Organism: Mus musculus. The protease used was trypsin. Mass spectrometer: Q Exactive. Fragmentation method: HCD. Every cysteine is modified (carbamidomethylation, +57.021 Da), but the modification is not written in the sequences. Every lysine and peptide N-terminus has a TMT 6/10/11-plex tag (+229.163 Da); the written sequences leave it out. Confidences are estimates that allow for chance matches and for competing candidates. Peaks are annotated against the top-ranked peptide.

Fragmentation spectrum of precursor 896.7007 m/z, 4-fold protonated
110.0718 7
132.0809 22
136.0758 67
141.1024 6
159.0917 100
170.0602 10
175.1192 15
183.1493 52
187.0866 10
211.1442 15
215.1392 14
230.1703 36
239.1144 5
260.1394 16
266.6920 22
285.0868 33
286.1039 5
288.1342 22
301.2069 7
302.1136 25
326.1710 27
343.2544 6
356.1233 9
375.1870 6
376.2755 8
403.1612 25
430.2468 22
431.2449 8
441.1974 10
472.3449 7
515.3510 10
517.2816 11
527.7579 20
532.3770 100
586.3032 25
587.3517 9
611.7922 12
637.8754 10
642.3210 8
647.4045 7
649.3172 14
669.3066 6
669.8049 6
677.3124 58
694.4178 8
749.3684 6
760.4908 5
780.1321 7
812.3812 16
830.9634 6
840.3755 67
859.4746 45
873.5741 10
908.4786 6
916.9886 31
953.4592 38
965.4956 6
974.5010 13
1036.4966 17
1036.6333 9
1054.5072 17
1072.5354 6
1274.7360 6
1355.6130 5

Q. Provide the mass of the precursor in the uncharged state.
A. Neutral mass = 4 × (m/z − 1.00728) = 3582.774 Da.

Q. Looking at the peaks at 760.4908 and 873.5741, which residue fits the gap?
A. The step is 113.0833; leucine or isoleucine (L/I) has residue mass 113.0841 and matches it.

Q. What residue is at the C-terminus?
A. Arginine (R)

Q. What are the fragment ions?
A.
- imm(H), 110.0718
- imm(Y), 136.0758
- imm(W), 159.0917
- y1, 175.1192
- internal PL-CO, 183.1493
- internal PL, 211.1442
- internal LT, 215.1392
- intact tag, 230.1703
- internal TH, 239.1144
- internal TW-CO, 260.1394
- y2^2, 266.6920
- internal TW, 288.1342
- b1, 301.2069
- internal WD, 302.1136
- internal PLD, 326.1710
- internal TWD, 403.1612
- b2, 430.2468
- internal PLDN(deam), 441.1974
- y2-NH3, 515.3510
- b3, 517.2816
- y2, 532.3770
- y7^2, 587.3517
- y8^2, 637.8754
- y3, 647.4045
- a4, 649.3172
- b4, 677.3124
- y9^2, 694.4178
- y4, 760.4908
- a5, 812.3812
- y12^2, 830.9634
- b5, 840.3755
- y13^2, 859.4746
- y5, 873.5741
- y14-NH3^2, 908.4786
- y14^2, 916.9886
- b6, 953.4592
- y15-H2O^2, 965.4956
- y15^2, 974.5010
- b7-H2O, 1036.4966
- y6, 1036.6333
- b7, 1054.5072
- y8, 1274.7360
- b9, 1355.6130

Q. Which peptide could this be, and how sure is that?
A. AESCYLTWDAPLDN(deam)GGSEITHYIIDKR (prob. 0.99)

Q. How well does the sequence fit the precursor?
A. The theoretical value, m/z 896.6999, yields a relative error of +0.9 ppm.